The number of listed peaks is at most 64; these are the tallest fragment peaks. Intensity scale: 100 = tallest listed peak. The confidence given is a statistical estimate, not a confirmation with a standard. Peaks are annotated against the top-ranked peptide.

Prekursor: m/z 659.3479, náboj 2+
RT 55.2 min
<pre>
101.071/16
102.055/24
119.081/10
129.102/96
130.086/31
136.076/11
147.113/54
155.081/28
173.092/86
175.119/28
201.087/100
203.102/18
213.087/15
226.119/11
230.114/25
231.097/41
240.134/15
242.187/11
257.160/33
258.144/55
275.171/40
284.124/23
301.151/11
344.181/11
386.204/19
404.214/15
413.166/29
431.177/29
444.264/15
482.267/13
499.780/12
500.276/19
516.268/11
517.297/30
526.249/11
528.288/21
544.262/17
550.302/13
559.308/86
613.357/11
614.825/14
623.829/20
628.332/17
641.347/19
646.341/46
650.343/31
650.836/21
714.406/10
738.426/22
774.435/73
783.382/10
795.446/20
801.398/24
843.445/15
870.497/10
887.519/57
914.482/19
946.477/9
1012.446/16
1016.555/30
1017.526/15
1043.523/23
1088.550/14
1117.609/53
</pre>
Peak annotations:
201.087	b2
129.102	y1-H2O
559.308	y9++
173.092	a2
774.435	y6
887.519	y7
258.144	y2-NH3
147.113	y1
1117.609	y9
646.341	y5
231.097	ET internal
275.171	y2
257.160	y2-H2O
650.343	prec-H2O++
130.086	y1-NH3
1016.555	y8
517.297	y4
413.166	b4-H2O
431.177	b4
801.398	b7
102.055	immonium E
1043.523	b9
284.124	b3-H2O
650.836	prec-NH3++
623.829	y10++
914.482	b8
500.276	y4-NH3
386.204	y3-H2O
203.102	ET-CO internal
628.332	y5-H2O
544.262	b5
101.071	immonium Q
213.087	ET-H2O internal
444.264	y7++
404.214	y3
614.825	y10-H2O++
550.302	y9-H2O++
499.780	y8-H2O++
526.249	b5-H2O
242.187	LK internal
516.268	a5
344.181	TEL internal
870.497	y7-NH3
783.382	b7-H2O
Likeliest peptide: AETELKELEQK (0.99)
Mods: none
Formula: C56H96N14O22
Calculated monoisotopic mass: 1316.6824 Da
Precursor mass error: -0.8 ppm
Intensity explained: 81%
Bonds covered: 10 of 10
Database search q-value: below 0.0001
Protein's organism: Mus musculus
Observed mass: 1316.681 Da

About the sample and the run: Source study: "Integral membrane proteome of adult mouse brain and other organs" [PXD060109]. The sample material stems from Mus musculus. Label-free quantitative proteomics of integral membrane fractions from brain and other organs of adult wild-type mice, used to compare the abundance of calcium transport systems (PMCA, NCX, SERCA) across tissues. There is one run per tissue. Protein cleavage by trypsin.